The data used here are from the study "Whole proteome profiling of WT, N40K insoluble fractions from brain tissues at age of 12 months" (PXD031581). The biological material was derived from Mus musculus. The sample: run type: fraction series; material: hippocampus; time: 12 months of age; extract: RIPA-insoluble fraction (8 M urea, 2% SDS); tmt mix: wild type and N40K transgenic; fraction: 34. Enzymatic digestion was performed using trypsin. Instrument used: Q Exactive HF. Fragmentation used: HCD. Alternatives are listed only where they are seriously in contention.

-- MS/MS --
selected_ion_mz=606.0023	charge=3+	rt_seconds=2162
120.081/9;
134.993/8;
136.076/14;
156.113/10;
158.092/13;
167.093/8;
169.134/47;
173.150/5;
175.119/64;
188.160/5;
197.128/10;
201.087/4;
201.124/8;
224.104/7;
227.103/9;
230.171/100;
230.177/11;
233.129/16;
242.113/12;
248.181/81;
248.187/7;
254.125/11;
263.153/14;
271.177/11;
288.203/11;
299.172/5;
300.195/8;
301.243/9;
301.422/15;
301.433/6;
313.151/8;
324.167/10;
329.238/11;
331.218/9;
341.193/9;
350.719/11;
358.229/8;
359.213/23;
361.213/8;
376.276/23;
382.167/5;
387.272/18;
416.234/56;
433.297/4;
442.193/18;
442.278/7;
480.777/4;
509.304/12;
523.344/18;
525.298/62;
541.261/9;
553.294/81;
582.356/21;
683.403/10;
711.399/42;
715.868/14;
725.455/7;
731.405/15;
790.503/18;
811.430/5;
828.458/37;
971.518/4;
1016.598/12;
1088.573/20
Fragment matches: 230.171 -> whole tag; 175.119 -> y1; 711.399 -> b5-NH3; 828.458 -> y8; 582.356 -> b4-NH3; 1088.573 -> y10; 387.272 -> y3; 442.193 -> PGSAE internal; 731.405 -> y7; 136.076 -> imm. Y; 715.868 -> y13^2; 158.092 -> y1-NH3; 242.113 -> PGS internal; 271.177 -> y2-NH3; 329.238 -> b1; 288.203 -> y2; 541.261 -> PGSAEV internal; 301.243 -> a1; 300.195 -> b4^2; 313.151 -> PGSA internal; 224.104 -> PGS-H2O internal; 811.430 -> y8-NH3; 971.518 -> b7-NH3
Likeliest peptide: [TMT6plex]-VGGREPYPGSAEVIR
P(correct): 99%
Modifications: a TMT 6/10/11-plex tag on the N-terminus
Calculated monoisotopic mass: 1814.9842 Da
Share of listed intensity explained: 41%
Backbone bonds with an ion: 9 of 14
From protein: Neurexin-1 (Nrxn1, Q9CS84)
Location: 1418-1432
Species: Mus musculus
Neutral mass: 1814.985 Da
Residues whose order the peaks leave open: G3-R4, P6-Y7, G9-E12